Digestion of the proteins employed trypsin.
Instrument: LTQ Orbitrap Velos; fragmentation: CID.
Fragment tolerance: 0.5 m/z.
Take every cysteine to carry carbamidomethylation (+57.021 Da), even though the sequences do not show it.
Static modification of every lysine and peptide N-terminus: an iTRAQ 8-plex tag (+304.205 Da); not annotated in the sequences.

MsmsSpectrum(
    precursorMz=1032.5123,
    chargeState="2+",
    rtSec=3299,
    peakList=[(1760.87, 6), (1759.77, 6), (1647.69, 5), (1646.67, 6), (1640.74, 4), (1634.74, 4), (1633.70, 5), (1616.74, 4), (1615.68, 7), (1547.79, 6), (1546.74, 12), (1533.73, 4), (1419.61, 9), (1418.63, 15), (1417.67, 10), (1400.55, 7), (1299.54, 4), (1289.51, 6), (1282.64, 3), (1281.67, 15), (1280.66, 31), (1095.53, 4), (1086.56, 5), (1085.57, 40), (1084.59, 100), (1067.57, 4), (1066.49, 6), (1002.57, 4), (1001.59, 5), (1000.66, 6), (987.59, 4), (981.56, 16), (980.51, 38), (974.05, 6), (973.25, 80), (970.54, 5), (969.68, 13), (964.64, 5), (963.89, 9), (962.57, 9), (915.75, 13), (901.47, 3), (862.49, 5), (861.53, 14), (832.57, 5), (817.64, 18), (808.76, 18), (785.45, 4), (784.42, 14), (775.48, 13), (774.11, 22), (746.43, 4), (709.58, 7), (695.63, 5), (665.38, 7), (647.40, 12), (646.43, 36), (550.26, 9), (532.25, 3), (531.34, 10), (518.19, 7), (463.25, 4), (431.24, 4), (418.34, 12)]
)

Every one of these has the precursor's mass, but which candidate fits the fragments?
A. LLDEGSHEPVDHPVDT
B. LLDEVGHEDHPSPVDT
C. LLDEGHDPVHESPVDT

LLDEGHDPVHESPVDT, labeled C.

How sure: 0.99
Identified fragments: y4 431.24 | y5 518.19 | y7 784.42 | y9 980.51 | y10 1095.53 | y12 1289.51 | y13 1418.63 | y14 1533.73 | y15 1646.67 | b1 418.34 | b2 531.34 | b3 646.43 | b4 775.48 | b5 832.57 | b6 969.68 | b7 1084.59 | b9 1280.66 | b10 1417.67 | b11 1546.74 | b11++ 774.11 | b12 1633.70 | b12++ 817.64 | b14++ 915.75 | b15++ 973.25 | y9-H2O 962.57 | y13-H2O 1400.55 | b7-H2O 1066.49 | b2 13C 532.25 | y7 13C 785.45 | b6 13C 970.54 | y9 13C 981.56 | b7 13C 1085.57 | b9 13C 1281.67 | y13 13C 1419.61 | b11 13C 1547.79 | b12 13C 1634.74 | y15 13C 1647.69